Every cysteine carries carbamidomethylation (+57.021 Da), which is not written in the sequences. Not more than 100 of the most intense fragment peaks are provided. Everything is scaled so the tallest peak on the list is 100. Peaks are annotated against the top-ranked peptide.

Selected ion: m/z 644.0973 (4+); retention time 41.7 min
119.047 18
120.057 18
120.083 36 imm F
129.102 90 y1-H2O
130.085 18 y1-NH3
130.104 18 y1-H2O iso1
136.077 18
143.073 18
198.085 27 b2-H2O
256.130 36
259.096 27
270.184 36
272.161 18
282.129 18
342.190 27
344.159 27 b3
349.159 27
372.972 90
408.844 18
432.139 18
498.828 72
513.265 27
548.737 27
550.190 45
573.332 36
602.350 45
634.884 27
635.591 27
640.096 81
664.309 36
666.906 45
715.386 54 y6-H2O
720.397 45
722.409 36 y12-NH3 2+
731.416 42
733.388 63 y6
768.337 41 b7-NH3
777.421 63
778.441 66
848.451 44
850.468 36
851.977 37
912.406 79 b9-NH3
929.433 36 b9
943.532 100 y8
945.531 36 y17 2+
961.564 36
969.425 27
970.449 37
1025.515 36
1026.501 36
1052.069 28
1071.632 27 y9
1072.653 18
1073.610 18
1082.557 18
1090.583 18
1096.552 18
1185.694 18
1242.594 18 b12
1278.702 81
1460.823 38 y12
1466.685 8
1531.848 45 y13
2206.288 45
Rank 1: QSQKPDTSGLAEFLKPLNEVIMK [fairly confident, 90%]
Modified residues: none; Molecular formula: C114H189N29O36S; Monoisotopic mass: 2572.3571 Da; Precursor mass error: +1.2 ppm; Neutral mass: 2572.360 Da

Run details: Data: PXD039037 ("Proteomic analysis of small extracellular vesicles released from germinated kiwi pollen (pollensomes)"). The sample analysed here came from Actinidia chinensis. Extracellular vesicles (pollensomes) were isolated from the medium of kiwi pollen germinated in vitro and profiled by proteomics. The aim was to characterise the vesicle proteome and its markers such as ALIX homolog. Sample conditions: material: extracellular vesicles from pollen; treatment: germinated pollen; medium: germination medium (10% sucrose, boric acid, calcium nitrate). Proteins were proteolysed with trypsin. The mass spectrometer was TripleTOF 6600.